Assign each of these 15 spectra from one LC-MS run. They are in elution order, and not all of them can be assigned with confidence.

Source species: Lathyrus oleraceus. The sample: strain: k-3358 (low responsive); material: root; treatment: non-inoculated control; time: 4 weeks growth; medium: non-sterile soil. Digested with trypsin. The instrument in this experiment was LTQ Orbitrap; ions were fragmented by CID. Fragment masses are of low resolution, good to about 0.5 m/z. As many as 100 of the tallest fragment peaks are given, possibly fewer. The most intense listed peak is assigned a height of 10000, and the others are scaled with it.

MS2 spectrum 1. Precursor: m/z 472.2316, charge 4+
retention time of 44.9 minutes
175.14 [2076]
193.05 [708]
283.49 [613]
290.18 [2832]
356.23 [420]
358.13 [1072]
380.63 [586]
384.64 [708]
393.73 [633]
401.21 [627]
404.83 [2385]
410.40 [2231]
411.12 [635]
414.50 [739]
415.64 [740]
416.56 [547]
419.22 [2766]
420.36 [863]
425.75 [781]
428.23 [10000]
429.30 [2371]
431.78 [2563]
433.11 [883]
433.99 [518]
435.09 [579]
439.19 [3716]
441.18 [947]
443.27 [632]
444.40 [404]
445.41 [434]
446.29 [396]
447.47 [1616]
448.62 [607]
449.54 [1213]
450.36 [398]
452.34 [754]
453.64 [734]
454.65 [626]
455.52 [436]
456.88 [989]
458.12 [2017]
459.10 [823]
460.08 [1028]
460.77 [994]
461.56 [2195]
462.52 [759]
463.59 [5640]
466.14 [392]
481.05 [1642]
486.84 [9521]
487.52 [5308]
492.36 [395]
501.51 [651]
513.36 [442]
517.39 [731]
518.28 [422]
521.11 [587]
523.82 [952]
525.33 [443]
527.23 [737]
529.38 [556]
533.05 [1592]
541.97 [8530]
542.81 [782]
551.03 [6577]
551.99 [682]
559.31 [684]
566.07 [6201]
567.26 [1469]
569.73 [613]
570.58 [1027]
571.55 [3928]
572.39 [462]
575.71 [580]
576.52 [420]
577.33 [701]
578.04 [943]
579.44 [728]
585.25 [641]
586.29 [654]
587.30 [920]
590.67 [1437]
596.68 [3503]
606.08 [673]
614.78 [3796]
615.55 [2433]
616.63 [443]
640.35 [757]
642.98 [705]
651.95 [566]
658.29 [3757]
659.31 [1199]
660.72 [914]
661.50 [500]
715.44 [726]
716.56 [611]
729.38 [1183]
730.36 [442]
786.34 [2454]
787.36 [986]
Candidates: unknown

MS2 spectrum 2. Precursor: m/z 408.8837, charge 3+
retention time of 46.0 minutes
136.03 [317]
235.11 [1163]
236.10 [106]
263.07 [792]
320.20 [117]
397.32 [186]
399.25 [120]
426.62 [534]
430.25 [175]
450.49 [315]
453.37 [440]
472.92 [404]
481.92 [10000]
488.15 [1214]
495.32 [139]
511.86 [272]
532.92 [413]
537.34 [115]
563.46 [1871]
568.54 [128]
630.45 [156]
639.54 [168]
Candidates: {"VYGPTYGSPKR": "80%", "something else": "20%"}
Ions assigned:
| m/z | ion |
|---|---|
| 481.92 | y_9++ |
| 563.46 | y_10++ |
| 263.07 | b_2 |
| 472.92 | y_9-H2O++ |
| 235.11 | a_2 |
| 136.03 | Y immonium |

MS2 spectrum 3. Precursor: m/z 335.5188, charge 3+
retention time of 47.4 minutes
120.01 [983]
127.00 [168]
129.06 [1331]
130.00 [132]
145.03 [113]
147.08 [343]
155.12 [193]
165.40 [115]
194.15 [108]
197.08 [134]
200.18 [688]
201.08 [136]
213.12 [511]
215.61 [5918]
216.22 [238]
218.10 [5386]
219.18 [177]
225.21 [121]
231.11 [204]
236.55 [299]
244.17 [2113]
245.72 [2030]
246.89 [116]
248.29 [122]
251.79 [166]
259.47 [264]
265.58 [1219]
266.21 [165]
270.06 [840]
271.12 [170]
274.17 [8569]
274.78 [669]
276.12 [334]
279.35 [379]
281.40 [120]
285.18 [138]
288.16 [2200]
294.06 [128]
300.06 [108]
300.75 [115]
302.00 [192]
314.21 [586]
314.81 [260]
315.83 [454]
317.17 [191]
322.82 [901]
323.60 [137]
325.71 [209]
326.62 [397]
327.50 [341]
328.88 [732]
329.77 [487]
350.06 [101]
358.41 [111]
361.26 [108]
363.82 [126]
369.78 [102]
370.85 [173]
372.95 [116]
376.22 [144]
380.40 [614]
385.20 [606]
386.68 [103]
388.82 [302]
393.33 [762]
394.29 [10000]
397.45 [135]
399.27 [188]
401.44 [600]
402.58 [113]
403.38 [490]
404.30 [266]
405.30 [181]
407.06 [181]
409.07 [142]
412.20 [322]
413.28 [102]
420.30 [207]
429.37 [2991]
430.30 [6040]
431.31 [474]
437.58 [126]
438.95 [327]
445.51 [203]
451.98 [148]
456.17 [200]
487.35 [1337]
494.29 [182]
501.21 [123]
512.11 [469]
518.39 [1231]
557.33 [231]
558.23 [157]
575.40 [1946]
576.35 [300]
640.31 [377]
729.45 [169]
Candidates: unidentified

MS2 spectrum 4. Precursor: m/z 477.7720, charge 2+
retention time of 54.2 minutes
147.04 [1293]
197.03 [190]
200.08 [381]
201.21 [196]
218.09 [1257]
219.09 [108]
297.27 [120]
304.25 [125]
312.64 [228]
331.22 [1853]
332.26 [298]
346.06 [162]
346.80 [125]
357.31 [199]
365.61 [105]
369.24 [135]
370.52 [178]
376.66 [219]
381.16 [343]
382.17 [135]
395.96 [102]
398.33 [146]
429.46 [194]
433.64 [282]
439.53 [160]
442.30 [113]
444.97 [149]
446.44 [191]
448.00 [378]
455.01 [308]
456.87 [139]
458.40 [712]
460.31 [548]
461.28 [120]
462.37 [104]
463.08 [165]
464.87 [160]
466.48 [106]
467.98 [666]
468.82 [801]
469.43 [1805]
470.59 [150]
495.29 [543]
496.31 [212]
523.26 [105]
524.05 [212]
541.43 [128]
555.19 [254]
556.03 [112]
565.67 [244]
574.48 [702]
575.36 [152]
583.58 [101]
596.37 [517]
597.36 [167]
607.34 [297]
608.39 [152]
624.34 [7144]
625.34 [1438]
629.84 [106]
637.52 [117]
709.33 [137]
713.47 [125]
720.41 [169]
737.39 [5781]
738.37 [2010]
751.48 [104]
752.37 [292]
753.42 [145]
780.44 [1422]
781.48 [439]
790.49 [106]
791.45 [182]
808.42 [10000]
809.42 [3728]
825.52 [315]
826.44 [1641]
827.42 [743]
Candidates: {"[-17.0265]-QIRNELAK": "95%"}
PTMs: cyclisation to pyroglutamate on the N-terminus; Cleavages seen: 5 of 7; Order taken from the database: Q1-R3
Ions assigned:
| m/z | ion |
|---|---|
| 147.04 | y_1 |
| 218.09 | y_2 |
| 331.22 | y_3 |
| 460.31 | y_4 |
| 381.16 | b_3 |
| 495.29 | b_4 |
| 624.34 | b_5 |
| 737.39 | b_6 |
| 808.42 | b_7 |
| 200.08 | y_2-H2O |
| 825.52 | y_7-H2O |
| 826.44 | y_7-NH3 |
| 607.34 | b_5-NH3 |
| 596.37 | a_5 |
| 780.44 | a_7 |
| 468.82 | prec-H2O++ |
| 461.28 | y_4 iso1 |
| 496.31 | b_4 iso1 |
| 608.39 | b_5-NH3 iso1 |
| 625.34 | b_5 iso1 |
| 738.37 | b_6 iso1 |
| 809.42 | b_7 iso1 |
| 827.42 | y_7-NH3 iso1 |

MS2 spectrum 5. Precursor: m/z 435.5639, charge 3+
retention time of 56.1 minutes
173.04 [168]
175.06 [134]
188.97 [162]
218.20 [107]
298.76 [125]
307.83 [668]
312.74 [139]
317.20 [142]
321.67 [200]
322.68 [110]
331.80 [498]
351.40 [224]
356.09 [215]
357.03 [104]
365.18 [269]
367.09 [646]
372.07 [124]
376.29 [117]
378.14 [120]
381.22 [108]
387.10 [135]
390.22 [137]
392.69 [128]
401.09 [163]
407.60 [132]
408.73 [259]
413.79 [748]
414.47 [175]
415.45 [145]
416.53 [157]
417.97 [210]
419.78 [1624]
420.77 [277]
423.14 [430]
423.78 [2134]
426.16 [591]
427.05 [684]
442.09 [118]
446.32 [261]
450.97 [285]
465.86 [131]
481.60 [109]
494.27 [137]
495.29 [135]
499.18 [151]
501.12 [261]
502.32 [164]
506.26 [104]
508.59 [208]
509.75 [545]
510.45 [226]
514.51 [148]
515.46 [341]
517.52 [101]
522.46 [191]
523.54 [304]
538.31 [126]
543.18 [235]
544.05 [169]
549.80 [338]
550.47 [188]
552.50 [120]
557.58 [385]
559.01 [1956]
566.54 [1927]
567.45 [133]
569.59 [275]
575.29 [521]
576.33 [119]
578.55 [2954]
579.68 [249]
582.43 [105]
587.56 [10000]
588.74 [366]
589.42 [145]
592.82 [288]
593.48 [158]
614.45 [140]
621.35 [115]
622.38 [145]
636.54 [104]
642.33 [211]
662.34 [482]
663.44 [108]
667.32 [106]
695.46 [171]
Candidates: {"GDLKEVSEEVAK picked at isotope +1": "90%"}
PTMs: none; Cleavages seen: 6 of 11; Order taken from the database: G1-D2, K4-E5, E9-K12
Ions assigned:
| m/z | ion |
|---|---|
| 446.32 | y_4 |
| 575.29 | y_5 |
| 662.34 | y_6 |
| 331.80 | y_6++ |
| 509.75 | y_9++ |
| 566.54 | y_10++ |
| 543.18 | b_5 |
| 642.33 | b_6 |
| 365.18 | b_7++ |
| 576.33 | y_5 iso1 |
| 663.44 | y_6 iso1 |

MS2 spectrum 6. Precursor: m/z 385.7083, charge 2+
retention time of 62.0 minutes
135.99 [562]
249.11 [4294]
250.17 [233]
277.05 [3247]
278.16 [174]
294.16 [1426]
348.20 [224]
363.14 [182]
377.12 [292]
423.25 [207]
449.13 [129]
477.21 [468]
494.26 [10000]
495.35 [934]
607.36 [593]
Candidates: none found

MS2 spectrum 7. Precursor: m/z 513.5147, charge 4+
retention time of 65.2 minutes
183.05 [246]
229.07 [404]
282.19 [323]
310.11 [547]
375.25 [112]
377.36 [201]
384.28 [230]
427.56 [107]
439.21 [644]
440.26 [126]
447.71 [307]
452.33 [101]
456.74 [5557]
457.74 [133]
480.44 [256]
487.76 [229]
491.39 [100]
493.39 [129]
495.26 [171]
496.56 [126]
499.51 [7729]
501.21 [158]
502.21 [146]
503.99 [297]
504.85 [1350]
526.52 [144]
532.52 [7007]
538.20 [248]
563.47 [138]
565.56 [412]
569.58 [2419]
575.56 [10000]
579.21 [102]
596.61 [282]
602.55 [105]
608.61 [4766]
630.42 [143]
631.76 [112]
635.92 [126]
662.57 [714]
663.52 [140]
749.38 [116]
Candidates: {"EVVEVGHGDKKGEAWWPK": "95%"}
PTMs: none; Cleavages seen: 6 of 17; Order taken from the database: E1-V2, H7-D9, K10-K18
Ions assigned:
| m/z | ion |
|---|---|
| 565.56 | y_9++ |
| 377.36 | y_9+++ |
| 480.44 | y_12+++ |
| 499.51 | y_13+++ |
| 532.52 | y_14+++ |
| 575.56 | y_15+++ |
| 608.61 | y_16+++ |
| 229.07 | b_2 |
| 569.58 | y_15-H2O+++ |
| 310.11 | b_3-H2O |
| 439.21 | b_4-H2O |
| 538.20 | b_5-H2O |
| 440.26 | b_4-H2O iso1 |

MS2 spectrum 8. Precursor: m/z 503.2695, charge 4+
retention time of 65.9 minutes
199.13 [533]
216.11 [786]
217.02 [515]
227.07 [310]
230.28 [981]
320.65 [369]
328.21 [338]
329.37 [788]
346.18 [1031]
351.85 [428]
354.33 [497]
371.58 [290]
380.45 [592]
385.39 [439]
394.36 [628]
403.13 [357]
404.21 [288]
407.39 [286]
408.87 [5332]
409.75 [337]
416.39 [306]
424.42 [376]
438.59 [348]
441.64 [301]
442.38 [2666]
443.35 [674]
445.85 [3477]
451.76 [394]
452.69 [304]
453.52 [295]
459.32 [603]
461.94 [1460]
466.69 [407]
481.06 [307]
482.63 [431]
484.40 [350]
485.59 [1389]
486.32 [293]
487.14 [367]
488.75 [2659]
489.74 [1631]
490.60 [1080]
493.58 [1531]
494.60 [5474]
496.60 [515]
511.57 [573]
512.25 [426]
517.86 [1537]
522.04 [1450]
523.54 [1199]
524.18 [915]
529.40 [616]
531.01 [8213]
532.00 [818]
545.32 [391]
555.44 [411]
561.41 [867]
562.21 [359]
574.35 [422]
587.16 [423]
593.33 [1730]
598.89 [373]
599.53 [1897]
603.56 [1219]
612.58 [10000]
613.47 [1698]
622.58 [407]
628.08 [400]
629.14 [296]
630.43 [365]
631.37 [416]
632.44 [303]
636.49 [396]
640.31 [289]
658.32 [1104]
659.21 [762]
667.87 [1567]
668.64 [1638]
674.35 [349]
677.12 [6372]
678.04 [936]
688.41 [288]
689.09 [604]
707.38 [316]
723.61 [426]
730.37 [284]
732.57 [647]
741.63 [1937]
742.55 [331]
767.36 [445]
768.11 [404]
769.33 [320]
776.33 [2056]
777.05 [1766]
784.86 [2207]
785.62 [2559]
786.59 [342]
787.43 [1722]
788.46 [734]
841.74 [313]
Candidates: unknown

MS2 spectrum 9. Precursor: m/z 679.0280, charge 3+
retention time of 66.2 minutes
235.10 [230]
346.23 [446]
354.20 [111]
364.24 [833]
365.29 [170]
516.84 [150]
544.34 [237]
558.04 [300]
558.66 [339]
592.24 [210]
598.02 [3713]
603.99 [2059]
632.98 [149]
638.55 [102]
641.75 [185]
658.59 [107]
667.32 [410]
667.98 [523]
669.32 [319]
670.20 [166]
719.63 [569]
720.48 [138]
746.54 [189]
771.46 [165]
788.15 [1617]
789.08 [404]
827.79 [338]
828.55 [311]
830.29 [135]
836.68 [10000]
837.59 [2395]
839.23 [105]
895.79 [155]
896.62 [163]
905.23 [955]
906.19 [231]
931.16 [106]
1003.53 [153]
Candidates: {"LLHPHYRDTMNINALAR": "98%"}
PTMs: none; Cleavages seen: 6 of 16; Order taken from the database: Y6-D8, T9-I12, N13-R17
Ions assigned:
| m/z | ion |
|---|---|
| 544.34 | y_5 |
| 1003.53 | y_9 |
| 719.63 | y_12++ |
| 788.15 | y_13++ |
| 836.68 | y_14++ |
| 905.23 | y_15++ |
| 603.99 | y_15+++ |
| 364.24 | b_3 |
| 346.23 | b_3-H2O |
| 365.29 | b_3 iso1 |

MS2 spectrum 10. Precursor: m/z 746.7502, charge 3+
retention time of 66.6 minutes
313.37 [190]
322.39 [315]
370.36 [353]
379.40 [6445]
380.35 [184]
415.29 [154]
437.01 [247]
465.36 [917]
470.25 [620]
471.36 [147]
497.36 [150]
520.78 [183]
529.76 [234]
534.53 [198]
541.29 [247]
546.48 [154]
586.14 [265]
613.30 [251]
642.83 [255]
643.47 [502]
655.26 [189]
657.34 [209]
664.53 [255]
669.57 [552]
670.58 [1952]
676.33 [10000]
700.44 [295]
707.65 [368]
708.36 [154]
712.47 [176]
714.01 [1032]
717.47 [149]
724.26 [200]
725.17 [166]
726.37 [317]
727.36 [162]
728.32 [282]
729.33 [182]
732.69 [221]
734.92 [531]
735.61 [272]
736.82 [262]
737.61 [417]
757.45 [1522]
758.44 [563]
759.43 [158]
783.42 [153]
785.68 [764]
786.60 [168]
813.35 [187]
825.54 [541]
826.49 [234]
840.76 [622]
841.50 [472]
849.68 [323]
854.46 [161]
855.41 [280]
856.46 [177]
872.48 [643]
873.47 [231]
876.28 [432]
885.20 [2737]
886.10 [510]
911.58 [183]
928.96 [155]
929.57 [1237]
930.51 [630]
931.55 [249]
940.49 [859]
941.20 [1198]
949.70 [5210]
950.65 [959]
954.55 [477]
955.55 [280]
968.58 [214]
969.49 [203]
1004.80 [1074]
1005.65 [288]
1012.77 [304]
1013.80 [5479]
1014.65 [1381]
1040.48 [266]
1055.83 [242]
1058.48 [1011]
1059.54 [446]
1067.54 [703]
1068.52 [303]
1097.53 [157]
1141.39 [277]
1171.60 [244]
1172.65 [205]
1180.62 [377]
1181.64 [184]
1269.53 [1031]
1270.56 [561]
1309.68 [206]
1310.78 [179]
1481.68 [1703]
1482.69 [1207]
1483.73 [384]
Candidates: no peptide assigned

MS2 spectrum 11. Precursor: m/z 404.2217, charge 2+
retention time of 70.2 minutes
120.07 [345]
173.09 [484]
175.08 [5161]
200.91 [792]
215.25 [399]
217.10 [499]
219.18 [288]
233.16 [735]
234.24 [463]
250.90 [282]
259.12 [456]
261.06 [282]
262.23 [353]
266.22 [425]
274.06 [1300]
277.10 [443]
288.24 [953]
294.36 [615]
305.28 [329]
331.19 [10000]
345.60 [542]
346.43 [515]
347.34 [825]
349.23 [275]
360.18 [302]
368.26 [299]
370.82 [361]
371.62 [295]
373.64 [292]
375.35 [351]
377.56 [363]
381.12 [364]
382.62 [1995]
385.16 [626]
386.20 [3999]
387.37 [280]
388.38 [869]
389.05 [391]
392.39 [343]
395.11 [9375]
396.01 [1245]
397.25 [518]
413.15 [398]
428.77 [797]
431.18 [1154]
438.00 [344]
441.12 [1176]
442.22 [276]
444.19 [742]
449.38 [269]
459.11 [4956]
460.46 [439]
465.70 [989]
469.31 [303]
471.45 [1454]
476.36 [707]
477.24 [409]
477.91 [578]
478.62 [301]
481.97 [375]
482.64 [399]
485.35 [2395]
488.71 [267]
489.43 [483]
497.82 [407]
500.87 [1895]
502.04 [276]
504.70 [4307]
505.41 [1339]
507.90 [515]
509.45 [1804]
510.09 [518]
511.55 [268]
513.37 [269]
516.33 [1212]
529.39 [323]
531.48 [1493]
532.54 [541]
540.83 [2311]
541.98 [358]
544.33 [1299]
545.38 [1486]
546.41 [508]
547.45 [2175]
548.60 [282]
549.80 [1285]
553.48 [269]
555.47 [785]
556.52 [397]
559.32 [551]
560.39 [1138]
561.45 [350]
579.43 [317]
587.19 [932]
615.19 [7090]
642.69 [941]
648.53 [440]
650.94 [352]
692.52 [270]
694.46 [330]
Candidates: {"EFSLGVR": "70%", "something else": "30%"}
Ions assigned:
| m/z | ion |
|---|---|
| 175.08 | y_1 |
| 274.06 | y_2 |
| 331.19 | y_3 |
| 531.48 | y_5 |
| 277.10 | b_2 |
| 259.12 | b_2-H2O |
| 459.11 | b_4-H2O |
| 516.33 | b_5-H2O |
| 395.11 | prec-H2O++ |
| 120.07 | F immonium |
| 532.54 | y_5 iso1 |

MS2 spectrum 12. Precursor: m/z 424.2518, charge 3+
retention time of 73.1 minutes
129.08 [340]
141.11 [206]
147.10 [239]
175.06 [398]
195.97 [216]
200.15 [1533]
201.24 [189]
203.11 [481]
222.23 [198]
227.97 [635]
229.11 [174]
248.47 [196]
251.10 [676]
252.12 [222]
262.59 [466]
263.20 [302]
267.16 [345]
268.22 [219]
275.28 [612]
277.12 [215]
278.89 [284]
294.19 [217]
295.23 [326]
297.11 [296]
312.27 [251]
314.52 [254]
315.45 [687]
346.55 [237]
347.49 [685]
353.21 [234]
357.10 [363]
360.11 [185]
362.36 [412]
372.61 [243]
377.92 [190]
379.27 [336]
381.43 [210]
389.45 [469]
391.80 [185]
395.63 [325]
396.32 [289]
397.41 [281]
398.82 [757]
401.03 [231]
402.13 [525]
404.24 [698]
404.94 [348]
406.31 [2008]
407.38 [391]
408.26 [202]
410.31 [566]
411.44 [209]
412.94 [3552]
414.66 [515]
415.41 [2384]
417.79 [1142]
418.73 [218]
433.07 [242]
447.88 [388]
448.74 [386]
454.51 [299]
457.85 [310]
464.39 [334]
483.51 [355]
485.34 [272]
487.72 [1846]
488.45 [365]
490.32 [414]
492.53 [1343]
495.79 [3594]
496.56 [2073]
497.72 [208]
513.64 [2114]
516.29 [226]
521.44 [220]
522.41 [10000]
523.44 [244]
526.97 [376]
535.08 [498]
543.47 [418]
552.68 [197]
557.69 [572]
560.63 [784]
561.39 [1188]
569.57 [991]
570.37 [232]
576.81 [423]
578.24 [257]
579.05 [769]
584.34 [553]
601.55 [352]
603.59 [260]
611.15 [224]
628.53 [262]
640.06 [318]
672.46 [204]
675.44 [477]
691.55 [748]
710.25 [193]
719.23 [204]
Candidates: unknown

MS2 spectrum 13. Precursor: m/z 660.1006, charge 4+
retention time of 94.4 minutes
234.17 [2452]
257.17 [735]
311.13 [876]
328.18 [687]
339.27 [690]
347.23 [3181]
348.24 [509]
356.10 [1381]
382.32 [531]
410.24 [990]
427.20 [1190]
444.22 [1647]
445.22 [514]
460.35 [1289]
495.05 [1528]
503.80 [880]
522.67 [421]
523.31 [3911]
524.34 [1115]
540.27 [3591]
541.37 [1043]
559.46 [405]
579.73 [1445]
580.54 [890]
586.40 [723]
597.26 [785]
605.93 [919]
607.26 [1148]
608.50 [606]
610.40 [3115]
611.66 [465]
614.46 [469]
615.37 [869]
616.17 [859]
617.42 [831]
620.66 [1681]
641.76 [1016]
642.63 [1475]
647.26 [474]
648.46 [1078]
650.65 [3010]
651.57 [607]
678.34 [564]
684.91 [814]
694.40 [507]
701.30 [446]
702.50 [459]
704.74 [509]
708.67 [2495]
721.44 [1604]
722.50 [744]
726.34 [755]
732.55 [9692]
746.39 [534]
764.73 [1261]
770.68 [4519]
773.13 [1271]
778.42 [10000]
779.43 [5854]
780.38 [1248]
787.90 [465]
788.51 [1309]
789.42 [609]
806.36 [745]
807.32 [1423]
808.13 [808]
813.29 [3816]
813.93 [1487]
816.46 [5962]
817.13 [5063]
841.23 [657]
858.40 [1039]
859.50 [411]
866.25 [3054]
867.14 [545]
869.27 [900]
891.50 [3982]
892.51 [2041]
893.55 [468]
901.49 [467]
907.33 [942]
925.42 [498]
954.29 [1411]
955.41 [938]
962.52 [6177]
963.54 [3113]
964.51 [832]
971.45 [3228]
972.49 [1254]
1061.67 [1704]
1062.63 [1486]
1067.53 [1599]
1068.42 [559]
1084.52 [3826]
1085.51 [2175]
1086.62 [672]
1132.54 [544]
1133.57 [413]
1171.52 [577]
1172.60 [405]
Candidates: {"TNAGTPTSHSGAKYGKPLIAVASSHGK": "85%", "something else": "15%"}
PTMs: none; Cleavages seen: 7 of 26; Order taken from the database: T1-G11, Y14-K16, P17-L18, I19-V21, S23-K27
Ions assigned:
| m/z | ion |
|---|---|
| 586.40 | y_6 |
| 869.27 | y_9 |
| 540.27 | y_11++ |
| 778.42 | y_15++ |
| 813.93 | y_16++ |
| 605.93 | b_13++ |
| 684.91 | b_21+++ |
| 708.67 | b_22+++ |
| 410.24 | y_4-H2O |
| 427.20 | b_5-H2O |

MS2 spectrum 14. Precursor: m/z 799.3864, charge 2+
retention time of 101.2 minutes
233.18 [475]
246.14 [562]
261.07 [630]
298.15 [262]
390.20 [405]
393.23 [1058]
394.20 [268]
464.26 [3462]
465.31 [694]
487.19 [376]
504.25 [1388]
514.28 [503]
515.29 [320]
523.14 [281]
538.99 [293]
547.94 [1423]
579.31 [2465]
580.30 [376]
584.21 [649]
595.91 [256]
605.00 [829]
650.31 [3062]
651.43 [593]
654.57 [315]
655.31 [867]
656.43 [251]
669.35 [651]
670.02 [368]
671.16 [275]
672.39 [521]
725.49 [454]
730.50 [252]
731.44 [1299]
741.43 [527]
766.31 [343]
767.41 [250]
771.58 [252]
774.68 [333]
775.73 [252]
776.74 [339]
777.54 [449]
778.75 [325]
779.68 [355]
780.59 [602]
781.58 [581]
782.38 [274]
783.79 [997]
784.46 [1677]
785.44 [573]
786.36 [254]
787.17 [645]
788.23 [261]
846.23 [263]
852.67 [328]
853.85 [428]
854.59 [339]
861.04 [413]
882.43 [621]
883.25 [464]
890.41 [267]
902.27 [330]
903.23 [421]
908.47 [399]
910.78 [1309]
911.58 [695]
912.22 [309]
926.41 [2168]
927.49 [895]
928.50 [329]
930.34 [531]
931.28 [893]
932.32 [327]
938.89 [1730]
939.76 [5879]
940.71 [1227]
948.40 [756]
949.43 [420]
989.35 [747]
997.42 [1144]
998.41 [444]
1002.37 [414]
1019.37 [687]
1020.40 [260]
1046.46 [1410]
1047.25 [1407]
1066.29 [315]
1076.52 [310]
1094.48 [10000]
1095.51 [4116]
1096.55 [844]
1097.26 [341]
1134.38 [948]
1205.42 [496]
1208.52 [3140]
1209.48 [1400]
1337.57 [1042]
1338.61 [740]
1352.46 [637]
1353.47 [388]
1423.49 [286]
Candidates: none found

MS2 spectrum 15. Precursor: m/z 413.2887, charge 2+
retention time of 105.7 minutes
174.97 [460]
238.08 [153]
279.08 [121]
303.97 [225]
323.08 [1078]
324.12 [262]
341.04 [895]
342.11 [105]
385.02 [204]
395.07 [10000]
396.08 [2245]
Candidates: no reliable match